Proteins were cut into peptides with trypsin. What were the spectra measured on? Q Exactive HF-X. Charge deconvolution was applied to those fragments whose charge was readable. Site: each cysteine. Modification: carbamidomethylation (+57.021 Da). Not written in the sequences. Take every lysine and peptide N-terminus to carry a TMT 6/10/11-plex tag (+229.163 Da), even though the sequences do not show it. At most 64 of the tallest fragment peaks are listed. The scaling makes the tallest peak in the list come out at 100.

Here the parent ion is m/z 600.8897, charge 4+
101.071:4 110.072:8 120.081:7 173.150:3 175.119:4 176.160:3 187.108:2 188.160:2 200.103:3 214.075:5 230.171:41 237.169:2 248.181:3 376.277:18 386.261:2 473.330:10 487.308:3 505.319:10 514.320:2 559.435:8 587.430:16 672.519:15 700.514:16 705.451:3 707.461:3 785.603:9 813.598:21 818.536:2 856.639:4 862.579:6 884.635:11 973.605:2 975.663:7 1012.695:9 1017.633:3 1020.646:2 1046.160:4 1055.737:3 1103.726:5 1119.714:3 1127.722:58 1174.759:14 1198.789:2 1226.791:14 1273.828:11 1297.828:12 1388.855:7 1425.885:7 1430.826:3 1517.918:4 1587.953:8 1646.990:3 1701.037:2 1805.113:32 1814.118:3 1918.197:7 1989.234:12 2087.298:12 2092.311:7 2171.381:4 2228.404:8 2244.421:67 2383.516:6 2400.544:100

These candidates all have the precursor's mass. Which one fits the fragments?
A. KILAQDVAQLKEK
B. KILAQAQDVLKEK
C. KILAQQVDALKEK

Answer: A
Matches (b and y ions) = 20 for A, 14 for B and 14 for C.

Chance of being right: 99%
Ion assignments:
* 2400.544 = prec
* 1127.722 = b6
* 230.171 = tag ion
* 813.598 = b3
* 376.277 = y1
* 700.514 = b2
* 587.430 = b1
* 672.519 = a2
* 1226.791 = b7
* 1174.759 = y6
* 1297.828 = b8
* 884.635 = b4
* 1273.828 = y7
* 505.319 = y2
* 785.603 = a3
* 1012.695 = b5
* 1587.953 = y10
* 559.435 = a1
* 975.663 = y4
* 1388.855 = y8
* 1425.885 = b9
* 862.579 = y3
* 1103.726 = y5
* 101.071 = imm Q
* 856.639 = a4
* 200.103 = int. AQ
* 487.308 = y2-18
* 1814.118 = y12
* 1701.037 = y11
* 1198.789 = a7